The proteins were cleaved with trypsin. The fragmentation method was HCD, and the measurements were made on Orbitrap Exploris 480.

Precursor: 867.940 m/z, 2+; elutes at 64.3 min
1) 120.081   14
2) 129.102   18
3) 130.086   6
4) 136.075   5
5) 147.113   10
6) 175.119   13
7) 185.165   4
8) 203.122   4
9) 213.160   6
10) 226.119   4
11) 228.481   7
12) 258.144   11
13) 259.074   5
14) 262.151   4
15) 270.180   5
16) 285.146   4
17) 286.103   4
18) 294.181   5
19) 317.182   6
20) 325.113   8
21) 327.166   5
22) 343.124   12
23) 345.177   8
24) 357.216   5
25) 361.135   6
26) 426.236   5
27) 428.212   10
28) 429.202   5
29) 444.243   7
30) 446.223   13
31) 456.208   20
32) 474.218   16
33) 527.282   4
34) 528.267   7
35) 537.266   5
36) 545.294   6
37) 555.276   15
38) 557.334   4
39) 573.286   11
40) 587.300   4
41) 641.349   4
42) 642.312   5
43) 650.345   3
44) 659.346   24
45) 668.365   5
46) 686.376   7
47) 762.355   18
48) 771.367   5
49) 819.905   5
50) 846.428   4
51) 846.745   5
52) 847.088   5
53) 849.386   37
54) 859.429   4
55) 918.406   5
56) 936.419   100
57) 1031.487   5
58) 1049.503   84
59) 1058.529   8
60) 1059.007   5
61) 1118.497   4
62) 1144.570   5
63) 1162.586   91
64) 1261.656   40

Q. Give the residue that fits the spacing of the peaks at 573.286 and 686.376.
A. The step is 113.090; leucine or isoleucine (L/I) has residue mass 113.084 and matches it.

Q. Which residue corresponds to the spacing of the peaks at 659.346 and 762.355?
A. The two peaks differ by 103.009; this matches cysteine (C), residue mass 103.009.

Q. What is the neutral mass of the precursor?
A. Computed: 1733.865 Da. Method: (m/z − 1.00728) × 2.

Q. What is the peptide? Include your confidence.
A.
1. ESSGLVLLSSCPQTASR (very high, 99%)

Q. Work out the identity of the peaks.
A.
y1+: 175.119
LV-CO internal: 185.165
LV internal: 213.160
PQ internal: 226.119
SGL internal: 258.144
y2+: 262.151
GLV internal: 270.180
b3-H2O+: 286.103
PQT internal: 327.166
b4-H2O+: 343.124
SSGL internal: 345.177
b4+: 361.135
a5+: 446.223
b5-H2O+: 456.208
b5+: 474.218
a6+: 545.294
b6-H2O+: 555.276
b6+: 573.286
y6+: 659.346
b7-H2O+: 668.365
b7+: 686.376
y7+: 762.355
y8+: 849.386
precursor-NH3++: 859.429
y9-H2O+: 918.406
y9+: 936.419
y10-H2O+: 1031.487
y10+: 1049.503
y11-H2O+: 1144.570
y11+: 1162.586
y12+: 1261.656

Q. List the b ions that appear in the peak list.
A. b4, b5, b6 and b7.

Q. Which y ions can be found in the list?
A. y1, y2, y6, y7, y8, y9, y10, y11 and y12.

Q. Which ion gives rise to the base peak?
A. Assignment for m/z 936.419: y9+, i.e. the last 9 residues (SSCPQTASR), charge 1+.

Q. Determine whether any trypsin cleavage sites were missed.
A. Missed sites: 0.